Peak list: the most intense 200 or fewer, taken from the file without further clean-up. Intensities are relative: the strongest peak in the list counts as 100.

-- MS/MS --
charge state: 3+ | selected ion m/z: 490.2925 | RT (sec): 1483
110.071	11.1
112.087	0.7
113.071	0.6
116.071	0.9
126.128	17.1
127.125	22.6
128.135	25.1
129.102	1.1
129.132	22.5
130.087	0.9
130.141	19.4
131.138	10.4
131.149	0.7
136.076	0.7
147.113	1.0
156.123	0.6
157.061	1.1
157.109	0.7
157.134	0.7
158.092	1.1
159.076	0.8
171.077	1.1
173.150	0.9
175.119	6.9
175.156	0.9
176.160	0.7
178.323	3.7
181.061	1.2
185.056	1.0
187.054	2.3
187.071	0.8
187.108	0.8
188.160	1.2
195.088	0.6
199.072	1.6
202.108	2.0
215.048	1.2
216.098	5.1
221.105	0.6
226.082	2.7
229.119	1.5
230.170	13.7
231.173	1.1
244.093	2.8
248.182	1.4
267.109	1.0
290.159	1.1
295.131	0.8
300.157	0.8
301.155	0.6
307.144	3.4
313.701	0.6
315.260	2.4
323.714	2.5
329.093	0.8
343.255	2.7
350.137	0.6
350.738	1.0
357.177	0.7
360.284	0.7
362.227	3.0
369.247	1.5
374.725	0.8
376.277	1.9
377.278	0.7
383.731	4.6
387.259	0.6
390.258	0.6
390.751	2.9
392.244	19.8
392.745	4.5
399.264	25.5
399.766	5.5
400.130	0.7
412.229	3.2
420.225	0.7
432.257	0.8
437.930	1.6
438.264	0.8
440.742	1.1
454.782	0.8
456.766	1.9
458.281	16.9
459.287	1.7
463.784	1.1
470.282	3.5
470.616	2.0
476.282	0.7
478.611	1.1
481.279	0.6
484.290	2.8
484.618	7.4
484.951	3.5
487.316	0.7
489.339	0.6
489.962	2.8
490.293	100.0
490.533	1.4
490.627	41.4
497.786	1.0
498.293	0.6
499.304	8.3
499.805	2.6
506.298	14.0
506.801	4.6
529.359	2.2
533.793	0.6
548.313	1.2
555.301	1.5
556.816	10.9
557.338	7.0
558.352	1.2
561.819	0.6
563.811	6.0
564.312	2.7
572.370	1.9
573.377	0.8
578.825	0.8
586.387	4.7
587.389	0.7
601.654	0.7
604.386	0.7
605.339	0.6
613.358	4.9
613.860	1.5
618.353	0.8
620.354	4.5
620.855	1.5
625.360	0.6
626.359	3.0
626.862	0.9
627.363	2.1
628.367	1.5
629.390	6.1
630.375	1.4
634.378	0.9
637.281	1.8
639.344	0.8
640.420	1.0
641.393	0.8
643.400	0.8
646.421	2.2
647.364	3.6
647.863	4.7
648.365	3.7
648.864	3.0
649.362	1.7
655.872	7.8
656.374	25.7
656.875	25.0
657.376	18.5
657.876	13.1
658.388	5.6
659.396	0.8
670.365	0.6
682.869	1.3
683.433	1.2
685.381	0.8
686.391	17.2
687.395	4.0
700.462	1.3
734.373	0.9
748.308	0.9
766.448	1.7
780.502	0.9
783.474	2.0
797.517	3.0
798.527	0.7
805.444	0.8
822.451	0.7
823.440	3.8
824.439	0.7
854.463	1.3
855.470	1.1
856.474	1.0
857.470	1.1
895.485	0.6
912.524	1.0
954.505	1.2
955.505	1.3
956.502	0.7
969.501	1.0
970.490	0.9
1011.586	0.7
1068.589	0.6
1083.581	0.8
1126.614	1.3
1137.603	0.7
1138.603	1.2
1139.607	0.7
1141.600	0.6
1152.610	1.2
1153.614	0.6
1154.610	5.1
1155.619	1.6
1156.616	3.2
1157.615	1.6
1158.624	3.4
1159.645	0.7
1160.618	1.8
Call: (+229.16)-IDVEHGGK(+229.16)R - 0.99
Molecular formula: C58[13C]8H111N17[15N]2O18 | Precursor error: -0.5 ppm | Explained intensity: 56% | Bonds covered: 7 of 8 | Species: Homo sapiens | Cleavage: one end was not made by the enzyme | Residues the ladder does not order: G7-K8
Interpreted peaks: y1 at 175.119 | y4 at 646.421 | y4^2 at 323.714 | y5 at 783.474 | y5^2 at 392.244 | y6 at 912.524 | y6^2 at 456.766 | y7 at 1011.586 | y7^2 at 506.298 | y8 at 1126.614 | y8^2 at 563.811 | b1 at 343.255 | b2 at 458.281 | b4 at 686.391 | b5^2 at 412.229 | b6^2 at 440.742 | y1-18 at 157.109 | y1-17 at 158.092 | y3-17 at 572.370 | y4-17 at 629.390 | y5-17 at 766.448 | y5-17^2 at 383.731 | y6-17 at 895.485 | y7-17^2 at 497.786 | y8-17^2 at 555.301 | b5-18 at 805.444 | a1 at 315.260 | a3 at 529.359 | parent-18^3 at 484.290 | parent-17^3 at 484.618 | parent^3 at 490.293 | imm(H) at 110.071 | imm(R-17) at 112.087 | intact tag at 230.170 | tag reporter at 126.128 | tag reporter at 127.125 | tag reporter at 128.135 | tag reporter at 129.132 | tag reporter at 130.141 | tag reporter at 131.138 | tag reporter at 131.149 | intact tag isotope at 231.173 | y5^2 isotope at 392.745 | b2 isotope at 459.287 | parent-17^3 isotope at 484.951 | parent^3 isotope at 490.627 | y7^2 isotope at 506.801 | y8^2 isotope at 564.312 | y3-17 isotope at 573.377 | b4 isotope at 687.395

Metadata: The sample material stems from Homo sapiens. Conditions of this sample: material: cultured cells. The digesting enzyme was trypsin. Instrument and fragmentation method: Orbitrap Fusion Lumos, HCD.